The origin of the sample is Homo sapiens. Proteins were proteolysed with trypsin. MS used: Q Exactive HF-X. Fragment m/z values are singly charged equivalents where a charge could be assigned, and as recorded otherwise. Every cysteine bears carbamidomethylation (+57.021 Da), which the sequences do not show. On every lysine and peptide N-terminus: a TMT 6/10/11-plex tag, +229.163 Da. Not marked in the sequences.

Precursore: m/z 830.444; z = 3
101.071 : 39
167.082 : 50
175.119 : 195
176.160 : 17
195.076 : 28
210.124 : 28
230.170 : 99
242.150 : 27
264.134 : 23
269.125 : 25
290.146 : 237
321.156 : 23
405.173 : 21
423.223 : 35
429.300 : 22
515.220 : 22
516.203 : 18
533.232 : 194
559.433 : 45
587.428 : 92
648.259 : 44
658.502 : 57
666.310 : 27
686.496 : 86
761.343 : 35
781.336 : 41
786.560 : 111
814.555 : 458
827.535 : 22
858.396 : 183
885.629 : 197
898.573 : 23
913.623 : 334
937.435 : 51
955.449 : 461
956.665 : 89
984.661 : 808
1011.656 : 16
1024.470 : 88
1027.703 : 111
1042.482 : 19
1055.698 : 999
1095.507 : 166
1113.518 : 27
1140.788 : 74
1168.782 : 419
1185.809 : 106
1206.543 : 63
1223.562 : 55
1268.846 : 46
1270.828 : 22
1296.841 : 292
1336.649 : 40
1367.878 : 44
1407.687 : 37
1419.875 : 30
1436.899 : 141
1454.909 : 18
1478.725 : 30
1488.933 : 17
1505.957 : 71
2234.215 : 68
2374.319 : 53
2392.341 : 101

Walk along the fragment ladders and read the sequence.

The neutral mass calculated from the precursor m/z 830.444 and charge 3+ is 2488.310 Da.

Series: y; read from: C-terminus; start: water plus a proton (19.018):
y1 175.119: +156.101 = R
y2 290.146: +115.027 = D
y3 405.173: +115.027 = D
y4 533.232: +128.059 = Q
y5 648.259: +115.027 = D
y6 761.343: +113.084 = L/I
y7 858.396: +97.053 = P
y8 955.449: +97.053 = P
What is left from the last y ion to MH+: 1533.87 = a gap (residues unknown)

b series, reading in from the N-terminus, initial value a proton (1.007):
b1 587.428: +586.421 = K(+229.16) with the terminal +229.16
b2 686.496: +99.068 = V
b3 814.555: +128.059 = Q
b4 913.623: +99.068 = V
b5 984.661: +71.038 = A
b6 1055.698: +71.037 = A
b7 1168.782: +113.084 = L/I
b8 1296.841: +128.059 = Q
b9 1367.878: +71.037 = A

From b 1367.878, y 955.449 and the neutral mass: 167.00 = S(+79.97)

Assigned peptide KVQVAALQAS[+79.9663]PPLDQDDR, theoretical mass 2488.309 Da. The mass differences alone cannot distinguish L from I.

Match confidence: secure
Matched peaks: Imm-Q = 101.071, y1 = 175.119, intact tag = 230.170, int. LQ = 242.150, y2 = 290.146, y3 = 405.173, int. PPLD = 423.223, y4-H2O = 515.220, y4-NH3 = 516.203, y4 = 533.232, a1 = 559.433, b1 = 587.428, y5 = 648.259, a2 = 658.502, int. PPLDQD = 666.310, b2 = 686.496, y6 = 761.343, a3 = 786.560, b3 = 814.555, y7 = 858.396, a4 = 885.629, b4 = 913.623, y8-H2O = 937.435, y8 = 955.449, a5 = 956.665, b5 = 984.661, y9-H3PO4 = 1024.470, a6 = 1027.703, b6 = 1055.698, y10-H3PO4 = 1095.507, a7 = 1140.788, b7 = 1168.782, y11-H3PO4 = 1223.562, a8 = 1268.846, b8 = 1296.841, y12-H3PO4 = 1336.649, b9 = 1367.878, y13-H3PO4 = 1407.687, b10-H3PO4 = 1436.899, y14-H3PO4 = 1478.725